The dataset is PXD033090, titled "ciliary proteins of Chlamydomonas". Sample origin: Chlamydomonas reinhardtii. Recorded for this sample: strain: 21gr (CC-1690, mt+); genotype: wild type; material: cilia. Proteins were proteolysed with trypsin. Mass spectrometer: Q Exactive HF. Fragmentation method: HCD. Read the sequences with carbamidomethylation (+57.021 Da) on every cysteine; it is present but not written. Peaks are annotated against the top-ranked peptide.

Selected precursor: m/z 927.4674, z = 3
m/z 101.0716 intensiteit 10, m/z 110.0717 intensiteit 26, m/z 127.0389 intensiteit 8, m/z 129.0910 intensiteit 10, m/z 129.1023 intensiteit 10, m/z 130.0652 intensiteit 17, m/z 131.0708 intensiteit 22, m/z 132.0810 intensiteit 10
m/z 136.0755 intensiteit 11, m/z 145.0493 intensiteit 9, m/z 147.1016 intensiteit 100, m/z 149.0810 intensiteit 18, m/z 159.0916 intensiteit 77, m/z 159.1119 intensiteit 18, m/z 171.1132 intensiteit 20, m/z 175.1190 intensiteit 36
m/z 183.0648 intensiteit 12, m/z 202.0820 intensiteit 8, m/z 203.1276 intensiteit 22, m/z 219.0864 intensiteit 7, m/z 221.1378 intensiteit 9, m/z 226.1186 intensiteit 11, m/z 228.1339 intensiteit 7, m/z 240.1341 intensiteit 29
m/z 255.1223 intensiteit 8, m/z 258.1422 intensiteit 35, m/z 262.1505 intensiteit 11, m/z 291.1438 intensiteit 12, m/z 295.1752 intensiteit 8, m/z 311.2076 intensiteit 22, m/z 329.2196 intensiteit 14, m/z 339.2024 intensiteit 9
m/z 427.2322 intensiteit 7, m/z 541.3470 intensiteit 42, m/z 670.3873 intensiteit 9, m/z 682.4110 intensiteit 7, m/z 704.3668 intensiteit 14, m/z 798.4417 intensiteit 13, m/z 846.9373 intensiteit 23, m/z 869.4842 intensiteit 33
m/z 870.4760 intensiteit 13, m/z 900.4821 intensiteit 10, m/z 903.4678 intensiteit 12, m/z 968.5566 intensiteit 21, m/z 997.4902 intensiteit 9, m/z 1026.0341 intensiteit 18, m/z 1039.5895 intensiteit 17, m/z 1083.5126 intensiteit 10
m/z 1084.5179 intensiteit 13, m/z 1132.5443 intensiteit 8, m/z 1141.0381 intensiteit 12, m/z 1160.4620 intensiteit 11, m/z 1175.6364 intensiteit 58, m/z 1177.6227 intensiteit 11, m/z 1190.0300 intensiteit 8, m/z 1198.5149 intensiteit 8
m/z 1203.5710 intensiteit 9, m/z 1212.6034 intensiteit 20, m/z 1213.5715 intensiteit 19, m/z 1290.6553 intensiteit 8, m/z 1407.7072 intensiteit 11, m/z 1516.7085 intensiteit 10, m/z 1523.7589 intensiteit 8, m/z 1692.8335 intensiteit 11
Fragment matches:
175.1190: y(1)
541.3470: y(5)
670.3873: y(6)
798.4417: y(7)
869.4842: y(8)
968.5566: y(9)
1039.5895: y(10)
1407.7072: y(14)
704.3668: y(14)++
1692.8335: y(17)
846.9373: y(17)++
903.4678: y(18)++
1026.0341: y(21)++
1212.6034: y(25)++
171.1132: b(2)
258.1422: b(3)
1203.5710: y(25)-H2O++
240.1341: b(3)-H2O
339.2024: b(4)-H2O
101.0716: imm. Q
110.0717: imm. H
Candidate: LGSVGSNDGSTLGLDSGSHAVAQEPGLVR (0.99)
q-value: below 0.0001 | From protein: Uncharacterized protein (CHLRE_03g199871v5, A0A2K3DZJ7) | Protein's organism: Chlamydomonas reinhardtii | Order not fixed by the main ion series: L1-G2, G5-D8, G9-T11, G13-D15, S16-H19, P25-V28